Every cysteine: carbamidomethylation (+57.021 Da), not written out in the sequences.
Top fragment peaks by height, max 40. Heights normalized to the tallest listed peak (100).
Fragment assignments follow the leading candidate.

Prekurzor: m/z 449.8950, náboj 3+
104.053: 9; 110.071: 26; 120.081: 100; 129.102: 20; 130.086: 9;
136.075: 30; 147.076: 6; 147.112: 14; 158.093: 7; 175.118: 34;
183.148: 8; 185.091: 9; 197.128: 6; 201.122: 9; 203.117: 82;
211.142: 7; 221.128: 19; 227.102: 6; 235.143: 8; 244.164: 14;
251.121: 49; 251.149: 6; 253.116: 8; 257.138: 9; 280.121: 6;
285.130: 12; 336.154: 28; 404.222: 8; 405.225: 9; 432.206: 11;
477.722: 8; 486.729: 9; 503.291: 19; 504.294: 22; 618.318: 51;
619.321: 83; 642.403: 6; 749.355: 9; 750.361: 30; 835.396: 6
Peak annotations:
  104.05 imm(M)
  110.07 imm(H)
  129.10 y1-H2O
  130.09 y1-NH3
  136.08 imm(Y)
  147.11 y1
  201.12 y2-NH3
  235.14 a2
  477.72 y10-H2O++
  486.73 y10++
  835.40 y9
Plausible peptides: {"VYLHTADAGMAAK": "90%"}
Molecular formula: C59H94N16O18S; Calculated monoisotopic mass: 1346.6653 Da; Error: -1.6 ppm; Matched intensity: 18%

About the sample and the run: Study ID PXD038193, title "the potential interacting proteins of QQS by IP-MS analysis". The analysed material came from Arabidopsis thaliana. Experimental condition: material: anthers; time: flower stage 12-15; genotype: QQS overexpression (35S:QQS-Flag); extract: anti-FLAG immunoprecipitation. Enzyme used for proteolysis: trypsin. Setup: LTQ, HCD.